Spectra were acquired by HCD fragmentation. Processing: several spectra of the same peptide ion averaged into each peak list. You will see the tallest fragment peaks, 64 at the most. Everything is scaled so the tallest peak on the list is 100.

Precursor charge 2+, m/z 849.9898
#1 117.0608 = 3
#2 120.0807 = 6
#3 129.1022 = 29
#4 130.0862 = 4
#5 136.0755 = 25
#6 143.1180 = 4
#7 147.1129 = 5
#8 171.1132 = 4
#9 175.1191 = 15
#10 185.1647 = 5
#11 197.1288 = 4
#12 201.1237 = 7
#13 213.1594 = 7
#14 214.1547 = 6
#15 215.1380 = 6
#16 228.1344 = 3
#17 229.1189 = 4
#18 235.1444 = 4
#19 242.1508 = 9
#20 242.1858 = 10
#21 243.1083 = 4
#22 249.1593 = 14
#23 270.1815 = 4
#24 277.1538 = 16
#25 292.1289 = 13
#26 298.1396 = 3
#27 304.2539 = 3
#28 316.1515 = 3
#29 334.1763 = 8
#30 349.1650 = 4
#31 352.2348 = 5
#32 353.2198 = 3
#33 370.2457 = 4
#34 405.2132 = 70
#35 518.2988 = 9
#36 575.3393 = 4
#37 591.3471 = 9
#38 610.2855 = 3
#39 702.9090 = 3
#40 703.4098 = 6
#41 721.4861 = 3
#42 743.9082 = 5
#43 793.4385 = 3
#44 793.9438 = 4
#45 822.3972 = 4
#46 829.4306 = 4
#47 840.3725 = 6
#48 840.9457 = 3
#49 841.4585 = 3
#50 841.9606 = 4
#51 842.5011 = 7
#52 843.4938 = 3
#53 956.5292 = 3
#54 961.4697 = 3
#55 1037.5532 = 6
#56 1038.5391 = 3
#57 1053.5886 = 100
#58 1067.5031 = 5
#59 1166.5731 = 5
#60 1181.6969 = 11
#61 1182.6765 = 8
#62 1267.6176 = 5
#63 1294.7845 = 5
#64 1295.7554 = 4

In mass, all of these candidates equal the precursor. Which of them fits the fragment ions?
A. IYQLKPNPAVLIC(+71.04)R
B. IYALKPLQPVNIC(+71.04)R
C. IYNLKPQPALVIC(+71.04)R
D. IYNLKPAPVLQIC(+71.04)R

Answer: A
The number of matched b and y ions is 13 for A, 4 for B, 5 for C and 5 for D.

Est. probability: 99%
Marked peaks:
136.0755: immonium Y
143.1180: int AV-CO
171.1132: int AV
175.1191: y1
185.1647: int VL-CO
213.1594: int VL
214.1547: int QL-CO
242.1508: int QL
242.1858: int LK
249.1593: a2
277.1538: b2
292.1289: int YQ
349.1650: y2
370.2457: int QLK
405.2132: b3
518.2988: b4
575.3393: y4
591.3471: y10²⁺
703.4098: y12-NH3²⁺
793.4385: y13²⁺
793.9438: y13²⁺ iso1
841.4585: parent-NH3²⁺
841.9606: parent-NH3²⁺ iso1
842.5011: y7
843.4938: y7 iso1
956.5292: y8
1053.5886: y9
1181.6969: y10
1294.7845: y11